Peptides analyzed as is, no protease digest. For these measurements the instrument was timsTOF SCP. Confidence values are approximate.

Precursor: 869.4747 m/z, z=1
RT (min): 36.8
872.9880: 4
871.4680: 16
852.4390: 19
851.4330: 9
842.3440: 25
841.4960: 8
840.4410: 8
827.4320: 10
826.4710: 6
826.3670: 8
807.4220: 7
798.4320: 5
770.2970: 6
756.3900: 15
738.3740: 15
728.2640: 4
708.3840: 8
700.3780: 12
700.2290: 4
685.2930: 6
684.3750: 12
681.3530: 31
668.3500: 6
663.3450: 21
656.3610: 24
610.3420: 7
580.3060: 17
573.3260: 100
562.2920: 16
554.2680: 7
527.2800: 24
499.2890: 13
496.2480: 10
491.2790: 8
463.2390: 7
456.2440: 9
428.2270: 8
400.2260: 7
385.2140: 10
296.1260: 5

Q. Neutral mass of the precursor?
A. 868.467 Da, which is the difference m/z − 1.00728 multiplied by 1.

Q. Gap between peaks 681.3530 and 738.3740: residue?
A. The gap equals 57.0210 and corresponds to glycine (G), which has a residue mass of 57.0215.

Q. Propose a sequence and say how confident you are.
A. APQPSVTGL
Conf.: 99%
Lower-ranked matches: n/a

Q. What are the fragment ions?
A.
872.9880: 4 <none>
871.4680: 16 <none>
852.4390: 19 <p-NH3>
851.4330: 9 <none>
842.3440: 25 <none>
841.4960: 8 <none>
840.4410: 8 <none>
827.4320: 10 <none>
826.4710: 6 <none>
826.3670: 8 <none>
807.4220: 7 <none>
798.4320: 5 <y8>
770.2970: 6 <none>
756.3900: 15 <none>
738.3740: 15 <b8>
728.2640: 4 <none>
708.3840: 8 <none>
700.3780: 12 <none>
700.2290: 4 <none>
685.2930: 6 <none>
684.3750: 12 <none>
681.3530: 31 <b7>
668.3500: 6 <none>
663.3450: 21 <b7-H2O>
656.3610: 24 <none>
610.3420: 7 <none>
580.3060: 17 <b6>
573.3260: 100 <y6>
562.2920: 16 <b6-H2O>
554.2680: 7 <none>
527.2800: 24 <none>
499.2890: 13 <none>
496.2480: 10 <none>
491.2790: 8 <none>
463.2390: 7 <none>
456.2440: 9 <none>
428.2270: 8 <none>
400.2260: 7 <none>
385.2140: 10 <none>
296.1260: 5 <none>

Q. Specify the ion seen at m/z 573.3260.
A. m/z: 573.3260 | Ion: y6 | Description: the last 6 residues (PSVTGL), charge 1+